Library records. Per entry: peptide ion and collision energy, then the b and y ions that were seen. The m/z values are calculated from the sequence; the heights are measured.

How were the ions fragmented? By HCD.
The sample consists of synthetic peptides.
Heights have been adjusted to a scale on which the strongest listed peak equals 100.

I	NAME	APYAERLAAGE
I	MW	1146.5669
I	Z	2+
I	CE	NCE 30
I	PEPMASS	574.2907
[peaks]
148.060: 15 = y_1 / 169.097: 29 = b_2 / 205.082: 24 = y_2
276.119: 10 = y_3 / 332.160: 14 = b_3 / 344.674: 1 = b_6^2
347.156: 2 = y_4 / 401.216: 7 = b_7^2 / 403.198: 5 = b_4
436.735: 15 = b_8^2 / 472.253: 9 = b_9^2 / 490.246: 3 = y_9^2
500.764: 3 = b_10^2 / 532.240: 1 = b_5 / 538.772: 100 = y_10^2
616.341: 8 = y_6 / 688.341: 3 = b_6 / 745.384: 22 = y_7
801.425: 8 = b_7 / 816.421: 57 = y_8 / 872.462: 20 = b_8
943.500: 14 = b_9 / 979.484: 72 = y_9 / 1000.521: 6 = b_10
1076.537: 5 = y_10

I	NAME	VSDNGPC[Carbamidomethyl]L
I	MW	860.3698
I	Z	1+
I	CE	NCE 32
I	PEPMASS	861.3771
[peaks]
187.108: 3 = b_2 / 292.133: 27 = y_2 / 302.135: 2 = b_3
389.185: 100 = y_3 / 416.178: 2 = b_4 / 446.207: 32 = y_4
473.199: 7 = b_5 / 560.250: 5 = y_5 / 570.252: 12 = b_6
675.277: 2 = y_6 / 730.282: 2 = b_7 / 762.309: 2 = y_7

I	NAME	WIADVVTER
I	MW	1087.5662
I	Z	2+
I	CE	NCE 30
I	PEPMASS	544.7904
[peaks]
175.119: 5 = y_1 / 300.171: 15 = b_2 / 304.162: 1 = y_2
371.208: 2 = b_3 / 405.209: 7 = y_3 / 486.235: 1 = b_4
504.278: 18 = y_4 / 603.346: 17 = y_5 / 718.373: 18 = y_6
789.410: 100 = y_7 / 902.494: 14 = y_8

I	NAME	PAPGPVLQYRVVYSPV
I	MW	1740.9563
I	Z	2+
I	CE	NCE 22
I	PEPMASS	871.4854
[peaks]
169.097: 4 = b_2 / 215.139: 13 = y_2 / 302.171: 7 = y_3
323.171: 2 = b_4 / 465.234: 2 = y_4 / 632.377: 2 = b_7
639.372: 2 = b_12^2 / 720.904: 4 = b_13^2 / 764.420: 9 = b_14^2
787.440: 100 = y_14^2 / 822.959: 6 = y_15^2 / 982.536: 3 = y_8
1110.594: 3 = y_9 / 1223.678: 2 = y_10 / 1527.832: 2 = b_14

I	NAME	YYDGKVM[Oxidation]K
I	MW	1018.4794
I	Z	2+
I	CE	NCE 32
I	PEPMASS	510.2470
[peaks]
147.113: 6 = y_1 / 289.670: 2 = y_5^2 / 294.148: 21 = y_2
327.134: 13 = b_2 / 347.184: 5 = y_6^2 / 393.217: 15 = y_3
428.715: 20 = y_7^2 / 442.161: 6 = b_3 / 521.312: 4 = y_4
578.333: 34 = y_5 / 627.277: 1 = b_5 / 693.360: 100 = y_6
726.346: 2 = b_6 / 856.423: 43 = y_7

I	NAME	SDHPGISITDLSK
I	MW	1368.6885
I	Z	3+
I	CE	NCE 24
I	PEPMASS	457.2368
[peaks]
147.113: 3 = y_1 / 234.145: 8 = y_2 / 282.155: 9 = y_5^2
338.697: 6 = y_6^2 / 340.125: 10 = b_3 / 347.229: 11 = y_3
347.661: 8 = b_7^2 / 382.213: 3 = y_7^2 / 404.203: 2 = b_8^2
454.727: 3 = b_9^2 / 462.256: 20 = y_4 / 494.199: 14 = b_5
515.793: 2 = y_10^2 / 563.304: 100 = y_5 / 607.283: 26 = b_6
676.388: 18 = y_6 / 694.315: 36 = b_7 / 763.420: 17 = y_7
807.400: 4 = b_8

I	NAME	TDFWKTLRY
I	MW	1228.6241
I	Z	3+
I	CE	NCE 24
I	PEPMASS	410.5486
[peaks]
182.081: 1 = y_1 / 217.082: 17 = b_2 / 276.661: 2 = y_4^2
338.182: 2 = y_2 / 340.708: 3 = y_5^2 / 364.150: 3 = b_3
433.748: 17 = y_6^2 / 451.266: 6 = y_3 / 507.282: 91 = y_7^2
550.230: 1 = b_4 / 552.314: 22 = y_4 / 564.795: 100 = y_8^2
680.409: 15 = y_5 / 866.488: 2 = y_6

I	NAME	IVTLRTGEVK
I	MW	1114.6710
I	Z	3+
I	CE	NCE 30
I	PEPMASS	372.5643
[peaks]
147.113: 73 = y_1 / 213.160: 15 = b_2 / 246.181: 61 = y_2
345.201: 2 = y_6^2 / 401.743: 7 = y_7^2 / 432.245: 2 = y_4
452.267: 100 = y_8^2 / 501.801: 76 = y_9^2 / 533.293: 5 = y_5
689.394: 6 = y_6 / 802.478: 9 = y_7 / 870.504: 1 = b_8
903.526: 9 = y_8

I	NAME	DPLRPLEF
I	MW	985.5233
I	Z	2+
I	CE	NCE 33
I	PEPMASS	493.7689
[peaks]
166.086: 100 = y_1 / 213.087: 13 = b_2 / 241.640: 4 = b_4^2
290.166: 8 = b_5^2 / 295.129: 4 = y_2 / 326.171: 5 = b_3
346.708: 4 = b_6^2 / 411.229: 4 = b_7^2 / 436.255: 11 = y_7^2
482.272: 34 = b_4 / 505.266: 10 = y_4 / 579.325: 6 = b_5
661.367: 38 = y_5 / 692.409: 34 = b_6 / 774.451: 50 = y_6
821.452: 44 = b_7 / 871.504: 4 = y_7

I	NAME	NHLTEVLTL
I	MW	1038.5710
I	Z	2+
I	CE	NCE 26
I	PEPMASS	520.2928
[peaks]
132.102: 30 = y_1 / 233.150: 89 = y_2 / 252.109: 12 = b_2
346.234: 5 = y_3 / 347.680: 5 = b_6^2 / 365.193: 9 = b_3
404.222: 13 = b_7^2 / 454.745: 32 = b_8^2 / 466.241: 6 = b_4
595.283: 20 = b_5 / 694.352: 100 = b_6 / 807.436: 91 = b_7
908.484: 17 = b_8